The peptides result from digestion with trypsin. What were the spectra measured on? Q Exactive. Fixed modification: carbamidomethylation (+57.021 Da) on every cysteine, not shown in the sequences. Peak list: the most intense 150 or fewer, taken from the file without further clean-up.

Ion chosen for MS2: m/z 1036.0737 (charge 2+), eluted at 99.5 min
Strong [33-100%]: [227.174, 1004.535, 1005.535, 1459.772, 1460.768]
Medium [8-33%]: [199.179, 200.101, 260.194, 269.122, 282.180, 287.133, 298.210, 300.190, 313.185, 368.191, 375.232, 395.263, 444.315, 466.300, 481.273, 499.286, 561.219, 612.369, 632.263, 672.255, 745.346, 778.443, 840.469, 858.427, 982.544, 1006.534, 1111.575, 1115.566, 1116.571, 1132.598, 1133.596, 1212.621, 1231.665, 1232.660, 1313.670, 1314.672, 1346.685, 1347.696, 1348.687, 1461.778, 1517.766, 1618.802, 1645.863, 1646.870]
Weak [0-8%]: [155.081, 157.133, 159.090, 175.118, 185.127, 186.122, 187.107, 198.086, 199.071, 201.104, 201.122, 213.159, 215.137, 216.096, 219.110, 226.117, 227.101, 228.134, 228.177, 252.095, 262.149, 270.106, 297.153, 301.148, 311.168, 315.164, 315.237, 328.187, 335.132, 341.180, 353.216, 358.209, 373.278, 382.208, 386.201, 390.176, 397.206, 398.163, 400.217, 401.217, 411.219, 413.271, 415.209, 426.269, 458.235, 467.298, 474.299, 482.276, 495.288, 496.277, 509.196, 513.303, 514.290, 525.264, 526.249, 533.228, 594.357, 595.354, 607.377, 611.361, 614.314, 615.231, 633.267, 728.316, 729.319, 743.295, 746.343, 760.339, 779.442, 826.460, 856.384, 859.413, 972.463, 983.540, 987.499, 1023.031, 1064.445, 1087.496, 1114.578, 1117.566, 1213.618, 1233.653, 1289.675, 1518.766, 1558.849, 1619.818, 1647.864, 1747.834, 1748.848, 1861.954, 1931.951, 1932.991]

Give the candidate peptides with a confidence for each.
IIAQSVLDVQPEGNYAIIK (0.99)

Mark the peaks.
1004.54 y9, 1005.54 y9 M+1, 1460.77 y13 M+1, 227.17 b2, 1459.77 y13, 199.18 a2, 1115.57 y10-NH3, 1346.69 y12, 1347.70 y12 M+1, 1116.57 y10-NH3 M+1, 1461.78 y13 M+2, 200.10 internal-AQ, 1132.60 y10, 1231.67 y11, 1646.87 y15 M+1, 612.37 b6, 282.18 internal-SVL-H2O, 1133.60 y10 M+1, 1645.86 y15, 260.19 y2, 1006.53 y9 M+2, 269.12 internal-AQS-H2O, 1232.66 y11 M+1, 298.21 b3, 444.32 y4, 313.19 internal-IAQ, 778.44 y7, 287.13 internal-AQS, 632.26 internal-PEGNYA, 300.19 internal-SVL, 840.47 b8, 1647.86 y15 M+2, 495.29 b5-H2O, 1558.85 y14, 779.44 y7 M+1, 1117.57 y10-NH3 M+2, 398.16 internal-PEGN, 594.36 b6-H2O, 426.27 b4, 400.22 internal-IAQS, 496.28 b5-NH3, 513.30 b5, 297.15 internal-QSV-H2O, 1114.58 y10-H2O, 187.11 internal-SV, 216.10 internal-QS, 373.28 y3, 198.09 internal-QS-H2O, 607.38 y5, 185.13 internal-IA, 987.50 y9-NH3, 315.16 internal-QSV, 633.27 internal-PEGNYA M+1, 328.19 internal-VLD, 201.10 internal-AQ M+1, 227.10 internal-PE, 213.16 internal-VL, 386.20 internal-AQSV, 401.22 internal-IAQS M+1, 228.13 internal-VQ, 228.18 b2 M+1, 335.13 internal-GNY, 226.12 internal-QP, 157.13 internal-IA-CO